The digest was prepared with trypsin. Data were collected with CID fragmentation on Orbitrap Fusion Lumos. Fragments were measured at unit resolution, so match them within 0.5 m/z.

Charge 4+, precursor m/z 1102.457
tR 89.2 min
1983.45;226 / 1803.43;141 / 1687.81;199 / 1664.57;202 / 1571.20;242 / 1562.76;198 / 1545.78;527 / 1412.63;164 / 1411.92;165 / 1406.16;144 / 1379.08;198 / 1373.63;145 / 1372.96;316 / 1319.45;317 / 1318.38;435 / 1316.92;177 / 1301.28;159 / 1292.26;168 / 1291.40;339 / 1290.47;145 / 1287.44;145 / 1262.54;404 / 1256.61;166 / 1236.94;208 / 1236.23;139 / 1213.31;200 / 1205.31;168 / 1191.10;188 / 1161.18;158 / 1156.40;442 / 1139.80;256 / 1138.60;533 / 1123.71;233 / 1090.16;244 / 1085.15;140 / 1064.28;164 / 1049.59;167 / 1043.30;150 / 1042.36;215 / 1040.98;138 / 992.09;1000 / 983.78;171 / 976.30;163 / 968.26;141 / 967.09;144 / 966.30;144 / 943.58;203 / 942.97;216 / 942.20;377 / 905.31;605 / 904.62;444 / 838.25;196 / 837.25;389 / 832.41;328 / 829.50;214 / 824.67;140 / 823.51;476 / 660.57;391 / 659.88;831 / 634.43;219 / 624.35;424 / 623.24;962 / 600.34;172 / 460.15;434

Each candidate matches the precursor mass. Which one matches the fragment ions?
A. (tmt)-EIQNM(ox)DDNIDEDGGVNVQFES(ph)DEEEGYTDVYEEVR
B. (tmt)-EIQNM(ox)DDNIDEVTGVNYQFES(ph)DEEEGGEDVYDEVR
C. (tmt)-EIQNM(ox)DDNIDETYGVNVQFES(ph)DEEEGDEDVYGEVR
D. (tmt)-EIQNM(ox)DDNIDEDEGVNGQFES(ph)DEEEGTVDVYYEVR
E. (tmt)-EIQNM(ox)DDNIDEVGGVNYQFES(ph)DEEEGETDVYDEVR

(tmt)-EIQNM(ox)DDNIDETYGVNVQFES(ph)DEEEGDEDVYGEVR, listed as C. b and y ions matched to peaks: 5 for A, 10 for B, 18 for C, 8 for D and 8 for E.

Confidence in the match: near certain, 98%
Peak labels: y(4) 460.15; b(3) 600.34; y(5) 623.24; y(5) iso1 624.35; y(11)^2 634.43; b(9)^2 659.88; b(12)^2 832.41; y(7) 837.25; y(7) iso1 838.25; y(8) 966.30; b(6) 976.30; b(15)^2 992.09; y(17)^2 1042.36; y(9)-NH3 1064.28; y(10) 1138.60; y(10) iso1 1139.80; y(19)^2 1156.40; b(8) 1205.31; y(20)^2 or y(21)-H3PO4^2 1213.31; b(19)^2 1236.23; y(21)^2 1262.54; y(22)^2 or b(20)-H2O^2 1291.40; b(9) 1318.38; b(9) iso1 1319.45; y(23)^2 1372.96; b(11) 1562.76